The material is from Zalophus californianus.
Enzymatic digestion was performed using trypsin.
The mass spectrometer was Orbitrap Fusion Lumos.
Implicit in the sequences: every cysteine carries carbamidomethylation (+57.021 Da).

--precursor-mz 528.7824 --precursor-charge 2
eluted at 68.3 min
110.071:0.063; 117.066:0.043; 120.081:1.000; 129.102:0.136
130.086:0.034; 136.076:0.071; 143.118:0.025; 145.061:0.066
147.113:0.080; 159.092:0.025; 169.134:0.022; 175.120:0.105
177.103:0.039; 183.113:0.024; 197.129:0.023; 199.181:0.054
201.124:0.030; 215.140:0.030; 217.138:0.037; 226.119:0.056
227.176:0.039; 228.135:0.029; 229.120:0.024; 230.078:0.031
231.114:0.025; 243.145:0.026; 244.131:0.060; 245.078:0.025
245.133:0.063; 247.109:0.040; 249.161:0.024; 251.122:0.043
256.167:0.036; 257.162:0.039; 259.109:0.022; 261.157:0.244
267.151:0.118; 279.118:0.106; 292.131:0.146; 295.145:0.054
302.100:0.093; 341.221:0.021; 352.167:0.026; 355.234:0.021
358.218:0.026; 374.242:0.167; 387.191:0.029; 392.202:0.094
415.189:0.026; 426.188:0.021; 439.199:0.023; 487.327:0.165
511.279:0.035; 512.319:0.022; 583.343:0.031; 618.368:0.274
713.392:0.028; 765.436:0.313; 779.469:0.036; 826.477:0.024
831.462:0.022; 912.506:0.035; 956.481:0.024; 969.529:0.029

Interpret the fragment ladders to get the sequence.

Converting the precursor at m/z 528.7824 (2+) to neutral mass gives 1055.550 Da.

y series, read from the C-terminus, starting from water plus a proton (19.018):
y1 147.113: +128.095 = K
y2 261.157: +114.044 = N
y3 374.242: +113.085 = L/I
y4 487.327: +113.085 = L/I
y5 618.368: +131.041 = M
y6 765.436: +147.068 = F
y7 912.506: +147.070 = F
y8 969.529: +57.023 = G
From the last y ion to the whole peptide (MH+): 87.03 = S

Here is the b series, read from the N-terminus and starting from a proton (1.007):
b2 145.061: +144.054 = tentatively G + S, order unknown
b3 292.131: +147.070 = F
b4 439.199: +147.068 = F

The peptide comes out as SGFFMLLNK, calculated mass 1055.547 Da. The masses do not tell L from I, so that choice is not read from the ladders.

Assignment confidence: 99%
Explained peaks: 117.066 -> a2, 120.081 -> imm F, 129.102 -> y1-H2O, 130.086 -> y1-NH3, 145.061 -> b2, 147.113 -> y1, 199.181 -> LL-CO internal, 217.138 -> ML-CO internal, 227.176 -> LL internal, 228.135 -> LN internal, 243.145 -> y2-H2O, 244.131 -> y2-NH3, 245.133 -> ML internal, 251.122 -> FM-CO internal, 261.157 -> y2, 267.151 -> FF-CO internal, 279.118 -> FM internal, 292.131 -> b3, 295.145 -> FF internal, 341.221 -> LLN internal, 352.167 -> GFF internal, 358.218 -> MLL internal, 374.242 -> y3, 392.202 -> FML internal, 426.188 -> FFM internal, 439.199 -> b4, 487.327 -> y4, 618.368 -> y5, 765.436 -> y6, 912.506 -> y7, 969.529 -> y8